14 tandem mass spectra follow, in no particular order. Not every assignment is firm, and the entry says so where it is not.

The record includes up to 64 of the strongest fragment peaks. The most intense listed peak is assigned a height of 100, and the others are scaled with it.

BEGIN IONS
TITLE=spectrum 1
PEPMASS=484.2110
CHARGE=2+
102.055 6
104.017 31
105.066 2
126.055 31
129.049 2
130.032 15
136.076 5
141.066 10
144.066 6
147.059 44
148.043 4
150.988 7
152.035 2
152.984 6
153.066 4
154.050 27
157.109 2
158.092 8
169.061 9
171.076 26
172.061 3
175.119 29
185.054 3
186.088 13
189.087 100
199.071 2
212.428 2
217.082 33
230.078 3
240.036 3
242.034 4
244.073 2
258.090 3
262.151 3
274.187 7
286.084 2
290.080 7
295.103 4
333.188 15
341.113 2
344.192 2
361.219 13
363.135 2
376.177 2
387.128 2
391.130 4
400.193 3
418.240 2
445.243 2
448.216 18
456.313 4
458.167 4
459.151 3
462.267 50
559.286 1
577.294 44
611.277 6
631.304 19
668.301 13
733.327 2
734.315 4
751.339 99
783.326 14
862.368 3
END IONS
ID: SEC[+71.0371]DTSVR
Conf.: highly likely
Other candidates: nothing close
Measured neutral mass: 966.407 Da
Peak identities:
ion	m/z
y1	175.119
y2	274.187
y3	361.219
y4	462.267
y5	577.294
y6	751.339
y6++	376.177
b2	217.082
b3	391.130
y1-H2O	157.109
y1-NH3	158.092
y3-NH3	344.192
y4-NH3	445.243
y5-H2O	559.286
y6-H2O	733.327
y6-NH3	734.315
y7-H2O	862.368
b2-H2O	199.071
a2	189.087
a3	363.135
internal C[+71.0371]D	290.080
imm(E)	102.055

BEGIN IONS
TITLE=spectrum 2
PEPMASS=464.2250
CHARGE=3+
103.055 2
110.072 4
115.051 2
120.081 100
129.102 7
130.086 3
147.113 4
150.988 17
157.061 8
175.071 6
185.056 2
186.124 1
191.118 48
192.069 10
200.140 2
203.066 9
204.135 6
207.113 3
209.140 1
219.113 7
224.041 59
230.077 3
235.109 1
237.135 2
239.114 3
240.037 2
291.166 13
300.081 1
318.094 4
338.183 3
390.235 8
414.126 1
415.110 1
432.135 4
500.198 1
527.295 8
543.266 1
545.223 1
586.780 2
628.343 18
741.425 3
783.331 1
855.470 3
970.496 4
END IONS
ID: AFSDDNITHVSGK
Conf.: almost certain
Other candidates: nothing close
Measured neutral mass: 1389.653 Da; Stretches of unproven order: A1-F2
Peak identities:
ion	m/z
y1	147.113
y2	204.135
y3	291.166
y4	390.235
y5	527.295
y6	628.343
y7	741.425
y8	855.470
y9	970.496
y10++	543.266
y11++	586.780
b2	219.113
y1-H2O	129.102
y1-NH3	130.086
y2-H2O	186.124
a2	191.118
internal SD-CO	175.071
internal SD-H2O	185.056
internal SD	203.066
internal FS-CO	207.113
internal HV-CO	209.140
internal DN	230.077
internal FS	235.109
internal HV	237.135
internal TH	239.114
internal SDD-H2O	300.081
internal SDD	318.094
internal THV	338.183
internal SDDN	432.135
imm(H)	110.072
imm(F)	120.081

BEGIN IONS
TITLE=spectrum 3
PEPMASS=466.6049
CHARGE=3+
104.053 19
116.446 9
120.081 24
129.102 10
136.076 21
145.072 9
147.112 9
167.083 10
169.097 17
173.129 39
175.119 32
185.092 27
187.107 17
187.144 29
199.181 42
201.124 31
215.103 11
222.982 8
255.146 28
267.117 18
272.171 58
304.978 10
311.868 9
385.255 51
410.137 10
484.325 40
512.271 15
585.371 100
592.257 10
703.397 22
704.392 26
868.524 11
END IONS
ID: VDITTPSVTVIPR
Conf.: almost certain
Other candidates: nothing close
Measured neutral mass: 1396.793 Da; Stretches of unproven order: V1-D2, I3-T5, P6-V8
Peak identities:
ion	m/z
y1	175.119
y2	272.171
y3	385.255
y4	484.325
y5	585.371
y8	868.524
b2	215.103
y2-NH3	255.146
b5-H2O	512.271
a2	187.107
internal PS-H2O	167.083
internal VT-CO	173.129
internal PS	185.092
internal VT	201.124

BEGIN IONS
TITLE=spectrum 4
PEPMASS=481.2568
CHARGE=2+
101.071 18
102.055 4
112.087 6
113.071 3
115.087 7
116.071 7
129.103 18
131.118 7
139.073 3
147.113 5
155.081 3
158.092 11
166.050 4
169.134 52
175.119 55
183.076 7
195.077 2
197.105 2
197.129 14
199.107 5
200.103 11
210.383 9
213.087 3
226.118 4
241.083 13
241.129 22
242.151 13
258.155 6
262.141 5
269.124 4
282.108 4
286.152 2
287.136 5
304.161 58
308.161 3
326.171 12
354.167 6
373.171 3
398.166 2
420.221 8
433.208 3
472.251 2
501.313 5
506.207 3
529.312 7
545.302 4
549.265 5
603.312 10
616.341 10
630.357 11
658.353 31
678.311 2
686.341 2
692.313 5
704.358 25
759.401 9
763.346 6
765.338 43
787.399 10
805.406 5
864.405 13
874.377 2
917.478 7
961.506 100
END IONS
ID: TRTGIEER
Conf.: almost certain
Other candidates: nothing close
Measured neutral mass: 960.499 Da; Stretches of unproven order: T1-R2, G4-I5
Peak identities:
ion	m/z
y1	175.119
y2	304.161
y3	433.208
y5	603.312
y6	704.358
b2	258.155
b5	529.312
b6	658.353
b7	787.399
y1-NH3	158.092
y2-H2O	286.152
y2-NH3	287.136
y6-H2O	686.341
b2-NH3	241.129
b4-NH3++	200.103
a5	501.313
a6	630.357
a7	759.401
precursor-H2O++	472.251
precursor	961.506
imm(E)	102.055
imm(R-NH3)	112.087

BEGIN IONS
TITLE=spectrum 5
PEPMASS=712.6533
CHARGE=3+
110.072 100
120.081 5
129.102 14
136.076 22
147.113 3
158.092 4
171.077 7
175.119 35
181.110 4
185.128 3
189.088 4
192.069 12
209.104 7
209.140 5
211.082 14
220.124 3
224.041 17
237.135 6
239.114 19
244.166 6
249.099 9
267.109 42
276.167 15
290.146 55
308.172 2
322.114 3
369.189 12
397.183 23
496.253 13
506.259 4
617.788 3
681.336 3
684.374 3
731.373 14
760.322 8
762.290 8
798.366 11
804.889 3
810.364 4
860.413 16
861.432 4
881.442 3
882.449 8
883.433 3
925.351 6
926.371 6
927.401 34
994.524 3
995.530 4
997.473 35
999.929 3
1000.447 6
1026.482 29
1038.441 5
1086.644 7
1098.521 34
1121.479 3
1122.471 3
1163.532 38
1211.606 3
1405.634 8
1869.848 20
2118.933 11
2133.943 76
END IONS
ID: HESC[+71.0371]SFYITHENVIDDR
Conf.: highly likely
Other candidates: nothing close
Measured neutral mass: 2134.938 Da
Peak identities:
ion	m/z
y1	175.119
y2	290.146
y6	731.373
y7	860.413
y8	997.473
y9	1098.521
y10	1211.606
y13++	804.889
y15	1869.848
b2	267.109
b6	762.290
b7	925.351
b8	1038.441
b12++	760.322
y1-NH3	158.092
b2-H2O	249.099
b9-H2O	1121.479
a2	239.114
imm(H)	110.072
imm(F)	120.081
imm(Y)	136.076

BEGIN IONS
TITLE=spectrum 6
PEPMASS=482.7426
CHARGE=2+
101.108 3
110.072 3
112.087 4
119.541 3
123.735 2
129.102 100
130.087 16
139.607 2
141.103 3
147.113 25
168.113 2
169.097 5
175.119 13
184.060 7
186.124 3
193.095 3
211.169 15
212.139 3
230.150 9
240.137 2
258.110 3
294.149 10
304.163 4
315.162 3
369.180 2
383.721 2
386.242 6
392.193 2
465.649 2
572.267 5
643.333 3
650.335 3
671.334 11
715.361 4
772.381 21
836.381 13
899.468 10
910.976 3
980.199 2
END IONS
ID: KGEAEGVM(+15.99)K
Conf.: almost certain
Other candidates: nothing close
Measured neutral mass: 963.471 Da; Stretches of unproven order: A4-G6
Peak identities:
ion	m/z
y1	147.113
y2	294.149
y8	836.381
b2	186.124
b3	315.162
b6	572.267
b7	671.334
y1-H2O	129.102
y1-NH3	130.087
y2-CH4SO	230.150
y4-CH4SO	386.242
y7-CH4SO	715.361
y8-CH4SO	772.381
b2-H2O	168.113
b2-NH3	169.097
b4-NH3	369.180
a1	101.108
internal GEA	258.110

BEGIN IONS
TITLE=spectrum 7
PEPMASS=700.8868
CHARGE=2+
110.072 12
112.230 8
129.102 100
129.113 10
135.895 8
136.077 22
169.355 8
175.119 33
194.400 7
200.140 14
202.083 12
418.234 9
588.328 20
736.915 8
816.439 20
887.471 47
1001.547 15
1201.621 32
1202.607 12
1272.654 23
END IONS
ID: KASNLADIHYIR
Conf.: almost certain
Other candidates: nothing close
Measured neutral mass: 1399.759 Da; Stretches of unproven order: K1-A2, S3-L5, D7-I8, H9-I11
Peak identities:
ion	m/z
y1	175.119
y4	588.328
y6	816.439
y7	887.471
b2	200.140
internal SN	202.083
imm(H)	110.072
imm(R)	129.113
imm(Y)	136.077

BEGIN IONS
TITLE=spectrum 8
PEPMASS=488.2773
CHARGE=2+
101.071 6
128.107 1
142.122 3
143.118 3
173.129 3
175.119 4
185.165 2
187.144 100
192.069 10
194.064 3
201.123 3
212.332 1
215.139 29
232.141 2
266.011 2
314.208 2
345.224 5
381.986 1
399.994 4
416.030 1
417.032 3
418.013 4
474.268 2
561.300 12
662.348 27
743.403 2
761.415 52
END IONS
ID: TIVTSEIGR
Conf.: almost certain
Other candidates: nothing close
Measured neutral mass: 974.540 Da; Stretches of unproven order: T1-I2
Peak identities:
ion	m/z
y1	175.119
y2	232.141
y3	345.224
y4	474.268
y5	561.300
y6	662.348
y7	761.415
b2	215.139
b3	314.208
y7-H2O	743.403
a2	187.144
internal VT-CO	173.129
internal VT	201.123

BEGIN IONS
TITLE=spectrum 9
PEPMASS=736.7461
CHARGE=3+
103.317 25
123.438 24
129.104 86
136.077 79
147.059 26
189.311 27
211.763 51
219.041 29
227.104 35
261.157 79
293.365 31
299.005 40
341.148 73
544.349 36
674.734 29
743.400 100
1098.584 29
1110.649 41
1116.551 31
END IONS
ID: KVDGLETIQNPENILALVNK
Conf.: about even
Other candidates: nothing close
Measured neutral mass: 2207.216 Da
Peak identities:
ion	m/z
y2	261.157
y5	544.349
y10	1110.649
b7	743.400
b10	1098.584
y1-H2O	129.104
internal NPE	341.148

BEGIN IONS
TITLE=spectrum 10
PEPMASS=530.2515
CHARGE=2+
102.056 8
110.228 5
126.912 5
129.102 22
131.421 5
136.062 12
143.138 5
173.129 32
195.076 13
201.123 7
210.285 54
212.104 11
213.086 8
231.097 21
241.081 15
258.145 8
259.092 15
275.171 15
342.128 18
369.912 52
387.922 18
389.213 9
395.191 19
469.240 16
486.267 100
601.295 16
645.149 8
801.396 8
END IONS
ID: EETVDPNQK
Conf.: almost certain
Other candidates: nothing close
Measured neutral mass: 1058.488 Da; Stretches of unproven order: T3-V4, Q8-K9
Peak identities:
ion	m/z
y2	275.171
y3	389.213
y4	486.267
y5	601.295
y7	801.396
b2	259.092
y1-H2O	129.102
y2-NH3	258.145
y4-NH3	469.240
b2-H2O	241.081
b3-H2O	342.128
a1	102.056
a2	231.097
internal TV-CO	173.129
internal TV	201.123
internal PN	212.104
internal DP	213.086

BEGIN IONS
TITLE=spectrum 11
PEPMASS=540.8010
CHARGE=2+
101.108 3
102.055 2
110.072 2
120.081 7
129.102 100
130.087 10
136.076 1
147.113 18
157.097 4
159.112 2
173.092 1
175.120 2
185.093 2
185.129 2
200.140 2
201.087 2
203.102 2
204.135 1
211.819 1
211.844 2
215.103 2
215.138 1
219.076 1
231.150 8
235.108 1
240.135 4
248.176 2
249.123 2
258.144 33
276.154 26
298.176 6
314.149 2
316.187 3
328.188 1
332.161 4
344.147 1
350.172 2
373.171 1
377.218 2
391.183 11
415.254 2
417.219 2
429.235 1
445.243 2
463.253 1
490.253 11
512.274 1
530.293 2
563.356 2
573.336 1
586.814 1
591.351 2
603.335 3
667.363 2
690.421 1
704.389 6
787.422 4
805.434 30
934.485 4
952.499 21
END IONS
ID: KFTTIVDEK
Conf.: almost certain
Other candidates: nothing close
Measured neutral mass: 1079.587 Da; Stretches of unproven order: F2-T3
Peak identities:
ion	m/z
y1	147.113
y2	276.154
y3	391.183
y4	490.253
y5	603.335
y6	704.389
y8	952.499
b3	377.218
b5	591.351
b6	690.421
b7	805.434
b8	934.485
y1-H2O	129.102
y1-NH3	130.087
y2-H2O	258.144
y3-H2O	373.171
b5-H2O	573.336
b7-H2O	787.422
a1	101.108
a2	248.176
a5	563.356
internal TT-H2O	185.093
internal TT	203.102
internal VD	215.103
internal TI	215.138
internal FT	249.123
internal TTI-H2O	298.176
internal TTI	316.187
internal IVD	328.188
internal FTT-H2O	332.161
internal VDE	344.147
internal FTT	350.172
internal TTIV	415.254
internal TIVD	429.235
internal FTTI	463.253
imm(E)	102.055
imm(F)	120.081

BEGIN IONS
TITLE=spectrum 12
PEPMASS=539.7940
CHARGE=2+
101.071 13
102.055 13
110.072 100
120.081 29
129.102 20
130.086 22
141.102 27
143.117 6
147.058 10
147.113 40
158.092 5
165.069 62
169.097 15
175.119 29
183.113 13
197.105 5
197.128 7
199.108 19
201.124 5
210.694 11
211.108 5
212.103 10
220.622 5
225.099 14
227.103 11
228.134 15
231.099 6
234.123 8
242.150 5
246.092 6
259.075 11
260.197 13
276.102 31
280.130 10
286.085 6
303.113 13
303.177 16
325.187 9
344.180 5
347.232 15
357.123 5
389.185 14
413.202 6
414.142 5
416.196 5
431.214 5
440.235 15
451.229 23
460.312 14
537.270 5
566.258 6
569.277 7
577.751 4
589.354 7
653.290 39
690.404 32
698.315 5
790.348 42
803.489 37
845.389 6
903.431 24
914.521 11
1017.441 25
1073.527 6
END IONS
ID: M(+15.99)QLTELSIK
Conf.: almost certain
Other candidates: nothing close
Measured neutral mass: 1077.573 Da; Stretches of unproven order: M1-Q2
Peak identities:
ion	m/z
y1	147.113
y2	260.197
y3	347.232
y4	460.312
y5	589.354
y6	690.404
y7	803.489
b2	276.102
b3	389.185
y1-H2O	129.102
y1-NH3	130.086
y8-NH3	914.521
b2-CH4SO	212.103
b2-NH3	259.075
b3-CH4SO	325.187
internal LTE	344.180
internal TELS	431.214
imm(Q)	101.071
imm(E)	102.055

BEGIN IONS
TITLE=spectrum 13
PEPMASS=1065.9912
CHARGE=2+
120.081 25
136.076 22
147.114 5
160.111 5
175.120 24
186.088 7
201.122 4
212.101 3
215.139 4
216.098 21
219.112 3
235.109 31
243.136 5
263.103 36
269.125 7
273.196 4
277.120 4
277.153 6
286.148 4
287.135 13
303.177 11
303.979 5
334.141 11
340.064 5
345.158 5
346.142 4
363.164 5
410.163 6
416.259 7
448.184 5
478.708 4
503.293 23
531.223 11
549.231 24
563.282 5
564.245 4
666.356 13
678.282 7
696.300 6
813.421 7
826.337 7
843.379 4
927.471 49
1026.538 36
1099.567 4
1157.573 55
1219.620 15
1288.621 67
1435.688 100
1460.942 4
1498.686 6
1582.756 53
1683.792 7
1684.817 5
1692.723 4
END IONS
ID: DFANTFFMMVNFYSIQR
Conf.: almost certain
Other candidates: nothing close
Measured neutral mass: 2129.968 Da; Stretches of unproven order: D1-F2
Peak identities:
ion	m/z
y1	175.120
y2	303.177
y3	416.259
y4	503.293
y5	666.356
y6	813.421
y7	927.471
y8	1026.538
y9	1157.573
y10	1288.621
y11	1435.688
y12	1582.756
y13	1683.792
b2	263.103
b3	334.141
b4	448.184
b5	549.231
b6	696.300
b7	843.379
y2-NH3	286.148
b5-H2O	531.223
b6-H2O	678.282
b7-NH3	826.337
a2	235.109
internal AN	186.088
internal SI	201.122
internal NT	216.098
internal FA	219.112
internal ANT-H2O	269.125
internal ANT	287.135
internal MVN	345.158
internal NTF	363.164
imm(F)	120.081
imm(Y)	136.076

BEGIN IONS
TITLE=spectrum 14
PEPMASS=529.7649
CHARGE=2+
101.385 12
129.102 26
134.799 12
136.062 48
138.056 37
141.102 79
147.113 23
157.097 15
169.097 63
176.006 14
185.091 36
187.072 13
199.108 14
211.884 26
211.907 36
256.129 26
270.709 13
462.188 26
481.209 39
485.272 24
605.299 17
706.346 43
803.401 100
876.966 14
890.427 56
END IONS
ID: APSPTNTAGSR
Conf.: highly likely
Other candidates: nothing close
Measured neutral mass: 1057.515 Da; Stretches of unproven order: A1-P2, N6-R11
Peak identities:
ion	m/z
y6	605.299
y7	706.346
y8	803.401
y9	890.427
b2	169.097
b3	256.129
a2	141.102
internal PS-CO	157.097
internal PS	185.091
internal PT	199.108

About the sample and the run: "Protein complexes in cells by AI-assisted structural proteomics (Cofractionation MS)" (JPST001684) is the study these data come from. Sample origin: Bacillus subtilis subsp. subtilis str. 168. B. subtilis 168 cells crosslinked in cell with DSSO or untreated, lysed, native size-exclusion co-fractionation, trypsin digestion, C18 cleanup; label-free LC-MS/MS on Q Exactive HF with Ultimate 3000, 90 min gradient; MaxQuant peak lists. Digest: trypsin.